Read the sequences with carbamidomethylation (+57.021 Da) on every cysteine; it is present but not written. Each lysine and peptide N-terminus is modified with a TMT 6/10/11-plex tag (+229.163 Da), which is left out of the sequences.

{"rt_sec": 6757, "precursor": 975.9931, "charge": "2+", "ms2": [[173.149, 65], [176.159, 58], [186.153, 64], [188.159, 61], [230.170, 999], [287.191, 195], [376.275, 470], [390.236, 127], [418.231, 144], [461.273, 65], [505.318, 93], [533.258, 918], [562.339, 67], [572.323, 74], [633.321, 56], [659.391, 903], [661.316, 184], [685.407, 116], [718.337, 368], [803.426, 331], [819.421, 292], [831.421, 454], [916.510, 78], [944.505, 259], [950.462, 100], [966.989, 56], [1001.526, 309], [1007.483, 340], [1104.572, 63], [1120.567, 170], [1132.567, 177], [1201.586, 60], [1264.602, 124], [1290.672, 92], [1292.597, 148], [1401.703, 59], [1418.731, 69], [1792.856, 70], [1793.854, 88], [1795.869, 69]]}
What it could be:
  GMDQGLLGMCPGEK (prob. 0.99)
Modifications: only the fixed ones
Formula: C76[13C]8H141N19[15N]2O25S3
Calculated mass: 1949.9779 Da
Precursor mass error: -3.2 ppm
Explained intensity: 91%
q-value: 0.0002
From protein: Peptidyl-prolyl cis-trans isomerase FKBP10 (Fkbp10, Q61576)
Species: Mus musculus
Residues the ladder does not order: none
Explained peaks: y1 376.275; y2 505.318; y3 562.339; y4 659.391; y5 819.421; y6 950.462; y7 1007.483; y8 1120.567; y10 1290.672; y11 1418.731; b1 287.191; b2 418.231; b3 533.258; b4 661.316; b5 718.337; b6 831.421; b7 944.505; b8 1001.526; b9 1132.567; b10 1292.597; y11-NH3 1401.703; a2 390.236; a4 633.321; a6 803.426; a7 916.510; a9 1104.572; a10 1264.602; p-H2O^2+ 966.989; cleaved tag 230.170

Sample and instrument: The sample was prepared from Mus musculus. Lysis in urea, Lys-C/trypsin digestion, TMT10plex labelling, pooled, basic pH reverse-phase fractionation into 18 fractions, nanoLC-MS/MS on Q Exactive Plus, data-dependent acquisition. Conditions of this sample: material: primary lung fibroblasts; tmt channels: control, hypoosmotic, hyperosmotic, low temperature, high temperature (duplicates) mixed in one run. Proteolytic enzyme: trypsin. Fragmentation | HCD.